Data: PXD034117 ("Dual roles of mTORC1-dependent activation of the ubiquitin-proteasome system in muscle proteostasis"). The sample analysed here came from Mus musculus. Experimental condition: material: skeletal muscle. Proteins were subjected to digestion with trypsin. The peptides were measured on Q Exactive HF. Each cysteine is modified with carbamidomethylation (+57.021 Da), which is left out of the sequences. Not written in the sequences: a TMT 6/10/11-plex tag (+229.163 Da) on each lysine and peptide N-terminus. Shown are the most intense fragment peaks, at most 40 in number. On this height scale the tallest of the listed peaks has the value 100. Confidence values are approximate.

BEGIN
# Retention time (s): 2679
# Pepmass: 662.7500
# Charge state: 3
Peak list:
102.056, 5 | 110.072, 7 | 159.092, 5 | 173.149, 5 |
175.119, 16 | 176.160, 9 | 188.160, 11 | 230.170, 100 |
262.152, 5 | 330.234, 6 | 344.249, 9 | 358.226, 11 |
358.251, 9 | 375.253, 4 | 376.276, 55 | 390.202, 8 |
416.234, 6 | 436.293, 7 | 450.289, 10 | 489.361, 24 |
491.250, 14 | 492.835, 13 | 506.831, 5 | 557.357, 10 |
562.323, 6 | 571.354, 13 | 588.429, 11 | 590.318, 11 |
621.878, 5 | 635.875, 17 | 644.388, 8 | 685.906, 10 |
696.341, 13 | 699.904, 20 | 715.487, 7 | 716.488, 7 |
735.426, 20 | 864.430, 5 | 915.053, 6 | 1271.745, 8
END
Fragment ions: {"102.06": "immonium E", "230.17": "whole tag", "330.23": "a1", "358.23": "b1", "358.25": "b2(2+)", "376.28": "y1", "450.29": "b4(2+)", "489.36": "y2", "506.83": "b5(2+)", "571.35": "b6(2+)", "588.43": "y3", "635.88": "b7(2+)", "699.90": "b8(2+)", "715.49": "b2", "716.49": "y4", "1271.75": "y9"}
Likeliest peptide: QKPSLEEQVIK
Match confidence: firm, 99%
Molecular formula: C81[13C]12H159N18[15N]3O25; Explained intensity: 59%; Bonds covered: 9 of 10; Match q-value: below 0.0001; From protein: Kinectin (Ktn1, Q61595); Position in protein: 121-131; Organism: Mus musculus; Precursor neutral mass: 1985.228 Da; Order taken from the database: P3-S4